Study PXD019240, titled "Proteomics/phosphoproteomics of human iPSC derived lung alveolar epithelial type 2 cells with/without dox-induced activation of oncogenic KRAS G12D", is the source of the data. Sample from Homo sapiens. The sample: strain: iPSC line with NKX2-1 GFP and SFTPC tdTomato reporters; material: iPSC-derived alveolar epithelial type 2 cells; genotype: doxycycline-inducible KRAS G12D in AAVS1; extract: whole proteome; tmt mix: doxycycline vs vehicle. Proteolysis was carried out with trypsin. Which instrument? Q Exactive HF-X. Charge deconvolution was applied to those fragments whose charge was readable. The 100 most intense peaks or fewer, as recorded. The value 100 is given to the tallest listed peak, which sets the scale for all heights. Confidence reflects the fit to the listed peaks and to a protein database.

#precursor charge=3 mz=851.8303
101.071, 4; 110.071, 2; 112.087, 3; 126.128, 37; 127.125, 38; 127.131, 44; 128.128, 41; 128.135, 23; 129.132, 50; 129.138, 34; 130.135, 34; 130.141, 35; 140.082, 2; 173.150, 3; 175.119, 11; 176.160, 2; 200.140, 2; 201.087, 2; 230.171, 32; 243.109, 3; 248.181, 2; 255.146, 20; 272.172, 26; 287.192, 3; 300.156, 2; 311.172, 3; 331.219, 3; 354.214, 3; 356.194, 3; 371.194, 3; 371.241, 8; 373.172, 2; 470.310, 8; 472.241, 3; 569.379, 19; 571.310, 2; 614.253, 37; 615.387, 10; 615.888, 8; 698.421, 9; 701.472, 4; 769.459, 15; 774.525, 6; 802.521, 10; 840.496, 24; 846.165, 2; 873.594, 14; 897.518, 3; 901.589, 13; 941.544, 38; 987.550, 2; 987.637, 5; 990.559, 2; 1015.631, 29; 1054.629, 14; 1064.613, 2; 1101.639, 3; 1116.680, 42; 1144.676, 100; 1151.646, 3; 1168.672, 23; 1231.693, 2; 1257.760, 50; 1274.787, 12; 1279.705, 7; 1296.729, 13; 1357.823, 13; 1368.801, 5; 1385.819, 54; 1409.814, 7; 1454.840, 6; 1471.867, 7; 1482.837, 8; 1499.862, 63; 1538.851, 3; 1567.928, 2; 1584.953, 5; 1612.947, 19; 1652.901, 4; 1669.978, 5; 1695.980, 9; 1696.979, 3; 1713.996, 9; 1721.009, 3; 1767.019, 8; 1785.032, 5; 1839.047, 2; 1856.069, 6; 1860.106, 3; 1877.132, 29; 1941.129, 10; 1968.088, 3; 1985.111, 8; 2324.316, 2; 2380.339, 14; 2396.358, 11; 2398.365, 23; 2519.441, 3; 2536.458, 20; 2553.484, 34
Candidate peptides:
- (tmt)-GGK(tmt)TVNELQNLTAAEVVVPR (99%)
Modified residues: a TMT 6/10/11-plex tag on the N-terminus and a TMT 6/10/11-plex tag on K3; Calculated monoisotopic mass: 2552.4692 Da; Mass error: -0.0 ppm; Matched intensity: 83%; Backbone bonds with an ion: 18 of 19; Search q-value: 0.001; Taxon: Homo sapiens; Observed mass: 2552.469 Da
Labelled peaks: [(1144.676, "b7"), (1499.862, "b10"), (1385.819, "b9"), (1257.760, "b8"), (129.132, "reporter ion"), (127.131, "reporter ion"), (1116.680, "a7"), (128.128, "reporter ion"), (941.544, "y9"), (127.125, "reporter ion"), (126.128, "reporter ion"), (130.141, "reporter ion"), (2553.484, "parent"), (129.138, "reporter ion"), (130.135, "reporter ion"), (230.171, "whole tag"), (1015.631, "b6"), (272.172, "y2"), (840.496, "y8"), (128.135, "reporter ion"), (1168.672, "y11"), (255.146, "y2-NH3"), (1612.947, "b11"), (569.379, "y5"), (769.459, "y7"), (873.594, "a5"), (1054.629, "y10"), (901.589, "b5"), (1296.729, "y12"), (1357.823, "a9"), (175.119, "y1"), (802.521, "b4"), (1695.980, "b12-H2O"), (1713.996, "b12"), (698.421, "y6"), (1482.837, "b10-NH3"), (1767.019, "b13-H2O"), (371.241, "y3"), (1985.111, "b15"), (470.310, "y4"), (1471.867, "a10"), (1279.705, "y12-NH3"), (1409.814, "y13"), (1856.069, "b14"), (774.525, "a4"), (1584.953, "a11"), (987.637, "a6"), (1368.801, "b9-NH3"), (1785.032, "b13"), (701.472, "b3"), (1652.901, "y15"), (101.071, "imm Q"), (1968.088, "b15-NH3"), (354.214, "y3-NH3"), (371.194, "internal-ELQ"), (243.109, "internal-QN"), (112.087, "imm R-NH3"), (1151.646, "y11-NH3"), (1538.851, "y14"), (287.192, "b1"), (356.194, "internal-LQN"), (1696.979, "b12-H2O+i"), (1839.047, "b14-NH3"), (846.165, "parent-NH3^3"), (300.156, "internal-AEV"), (373.172, "internal-TAAE"), (201.087, "internal-AE")]